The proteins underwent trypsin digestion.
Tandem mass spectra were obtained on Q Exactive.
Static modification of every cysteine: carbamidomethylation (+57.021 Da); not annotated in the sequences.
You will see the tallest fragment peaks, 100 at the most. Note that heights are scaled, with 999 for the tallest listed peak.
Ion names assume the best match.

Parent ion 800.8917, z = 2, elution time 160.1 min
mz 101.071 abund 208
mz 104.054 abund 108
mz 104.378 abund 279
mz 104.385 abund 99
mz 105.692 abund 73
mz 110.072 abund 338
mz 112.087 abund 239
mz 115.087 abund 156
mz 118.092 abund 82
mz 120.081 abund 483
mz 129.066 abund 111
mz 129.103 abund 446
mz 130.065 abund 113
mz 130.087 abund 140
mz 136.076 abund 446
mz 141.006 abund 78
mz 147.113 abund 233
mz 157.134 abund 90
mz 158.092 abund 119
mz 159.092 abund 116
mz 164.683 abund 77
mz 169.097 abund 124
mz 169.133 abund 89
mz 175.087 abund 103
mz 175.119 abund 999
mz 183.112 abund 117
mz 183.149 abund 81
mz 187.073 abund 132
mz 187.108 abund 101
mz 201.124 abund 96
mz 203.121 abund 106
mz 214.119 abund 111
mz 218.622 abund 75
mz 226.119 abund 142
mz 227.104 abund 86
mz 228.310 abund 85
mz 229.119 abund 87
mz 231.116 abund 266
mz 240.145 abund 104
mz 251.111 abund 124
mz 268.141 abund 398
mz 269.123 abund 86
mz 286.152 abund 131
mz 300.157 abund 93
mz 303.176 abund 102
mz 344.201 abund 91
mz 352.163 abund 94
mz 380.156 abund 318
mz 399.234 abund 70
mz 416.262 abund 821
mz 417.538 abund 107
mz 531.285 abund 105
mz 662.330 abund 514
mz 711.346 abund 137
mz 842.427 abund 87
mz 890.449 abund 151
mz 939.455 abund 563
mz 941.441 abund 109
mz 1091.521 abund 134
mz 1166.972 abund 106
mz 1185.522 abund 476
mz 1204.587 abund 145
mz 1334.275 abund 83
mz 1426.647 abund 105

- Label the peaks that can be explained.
  y1 +R: 175.12
y2 +Q: 303.18
y3 +L: 416.26
y4 +D: 531.29
y5 +M: 662.33
y7 +LD: 890.45
y9 +SN: 1091.52
y10 +L: 1204.59
b2 +(pyro)-QR: 268.14
b6: 711.35
b8 +LD: 939.46
b10 +MD: 1185.52
b12 +LQ: 1426.65
y1-17: 158.09
y2-17: 286.15
y3-17: 399.23
b2-17: 251.11
b3-17: 380.16
a2: 240.15
int LS-18: 183.11
int LS: 201.12
int LD: 229.12
imm Q: 101.07
imm M: 104.05
imm R-17: 112.09

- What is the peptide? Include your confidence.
  (pyro)-QRELSNLDMDLQR
Confidence: 0.99
Other candidates: none in contention

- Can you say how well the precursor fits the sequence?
  Taking 800.8910 as the calculated m/z, the error equals +0.8 ppm.

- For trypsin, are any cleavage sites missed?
  The peptide has 1, after R2.

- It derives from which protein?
  Outer membrane protein, OmpH-like protein (L490_2417, A0ABR4RID9), residues 112 to 124.